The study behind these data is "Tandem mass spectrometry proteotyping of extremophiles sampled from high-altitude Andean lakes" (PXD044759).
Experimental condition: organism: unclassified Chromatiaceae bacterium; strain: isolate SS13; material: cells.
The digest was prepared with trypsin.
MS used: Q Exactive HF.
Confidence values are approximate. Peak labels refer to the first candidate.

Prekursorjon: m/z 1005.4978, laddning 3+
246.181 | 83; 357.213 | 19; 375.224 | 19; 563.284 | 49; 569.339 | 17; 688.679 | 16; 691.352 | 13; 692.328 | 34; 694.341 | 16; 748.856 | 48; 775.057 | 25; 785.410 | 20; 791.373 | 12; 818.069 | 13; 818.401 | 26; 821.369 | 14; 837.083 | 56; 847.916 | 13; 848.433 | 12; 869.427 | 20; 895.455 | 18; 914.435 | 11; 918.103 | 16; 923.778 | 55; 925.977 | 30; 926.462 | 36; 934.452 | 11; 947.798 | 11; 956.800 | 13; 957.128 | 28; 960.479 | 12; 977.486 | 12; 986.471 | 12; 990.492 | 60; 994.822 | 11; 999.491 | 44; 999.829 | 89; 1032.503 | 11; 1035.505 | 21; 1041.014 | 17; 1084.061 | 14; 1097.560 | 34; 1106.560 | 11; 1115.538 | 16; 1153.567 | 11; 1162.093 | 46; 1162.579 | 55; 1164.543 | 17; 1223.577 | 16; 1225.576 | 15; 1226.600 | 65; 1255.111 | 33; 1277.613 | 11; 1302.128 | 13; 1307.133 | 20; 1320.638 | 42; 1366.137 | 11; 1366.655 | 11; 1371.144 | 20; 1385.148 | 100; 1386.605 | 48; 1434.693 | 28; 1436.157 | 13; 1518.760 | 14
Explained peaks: 246.181 -> y2; 375.224 -> y3; 563.284 -> y5; 692.328 -> y6; 821.369 -> y7; 934.452 -> y8; 1035.505 -> y9; 1164.543 -> y10; 1277.613 -> y11; 1518.760 -> y13; 895.455 -> y15^2; 1115.538 -> y19^2; 1223.577 -> y21^2; 569.339 -> b5; 785.410 -> b7; 1225.576 -> b11; 691.352 -> b12^2; 748.856 -> b13^2; 869.427 -> b15^2; 925.977 -> b16^2; 990.492 -> b17^2; 1041.014 -> b18^2; 1097.560 -> b19^2; 1162.093 -> b20^2; 1226.600 -> b21^2; 1255.111 -> b22^2; 1320.638 -> b23^2; 1385.148 -> b24^2; 1434.693 -> b25^2; 357.213 -> y3-H2O; 1032.503 -> b18-NH3^2; 1153.567 -> b20-NH3^2; 999.491 -> precursor-H2O^3; 999.829 -> precursor-NH3^3
Top candidate: RAVIESESSHERDQLLETLEEGMEVK (confidence 0.99)
PTMs: none
Cleavages seen: 16 of 25
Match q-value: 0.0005
Measured neutral mass: 3013.472 Da
Order taken from the database: R1-E5, S6-E7, S8-E11, Q14-L15